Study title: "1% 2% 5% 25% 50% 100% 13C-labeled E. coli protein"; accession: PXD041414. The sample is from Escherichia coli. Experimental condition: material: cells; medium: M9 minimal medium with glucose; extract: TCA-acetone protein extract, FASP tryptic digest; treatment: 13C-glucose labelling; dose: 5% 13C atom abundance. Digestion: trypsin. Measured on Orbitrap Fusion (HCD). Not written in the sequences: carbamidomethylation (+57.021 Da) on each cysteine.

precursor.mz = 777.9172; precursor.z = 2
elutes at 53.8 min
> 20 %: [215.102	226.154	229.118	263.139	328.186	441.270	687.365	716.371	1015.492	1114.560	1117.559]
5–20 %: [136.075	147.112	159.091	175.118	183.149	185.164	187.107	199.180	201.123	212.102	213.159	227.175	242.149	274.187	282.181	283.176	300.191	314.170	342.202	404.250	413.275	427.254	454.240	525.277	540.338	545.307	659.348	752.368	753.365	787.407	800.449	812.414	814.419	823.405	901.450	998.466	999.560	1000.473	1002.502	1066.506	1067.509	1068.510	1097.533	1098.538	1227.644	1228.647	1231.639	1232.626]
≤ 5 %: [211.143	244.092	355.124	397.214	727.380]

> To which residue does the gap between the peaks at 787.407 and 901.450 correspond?
The observed gap, 114.043, agrees with the residue mass of asparagine (N), 114.043.

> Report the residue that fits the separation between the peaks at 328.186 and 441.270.
Spacing 113.084 -> leucine or isoleucine (L/I), residue mass 113.084.

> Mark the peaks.
263.139 y2 | 545.307 y5 | 659.348 y7 | 716.371 y8 | 787.407 y9 | 901.450 y10 | 1015.492 y11 | 1114.560 y12 | 1227.644 y13 | 215.102 b2 | 328.186 b3 | 441.270 b4 | 540.338 b5 | 998.466 y11-17 | 1097.533 y12-17 | 187.107 a2 | 300.191 a3 | 413.275 a4 | 185.164 internal LV-28 | 199.180 internal IL-28 | 201.123 internal DI-28 | 212.102 internal GGP | 213.159 internal LV | 226.154 internal PK | 227.175 internal IL | 229.118 internal DI | 283.176 internal GPK | 342.202 internal DIL | 1098.538 y12-17 isotope | 1228.647 y13 isotope

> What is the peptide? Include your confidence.
VDILVNNAGGGGPKPF
Probability correct: 99%
Also possible: none close

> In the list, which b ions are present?
b2, b3, b4 and b5.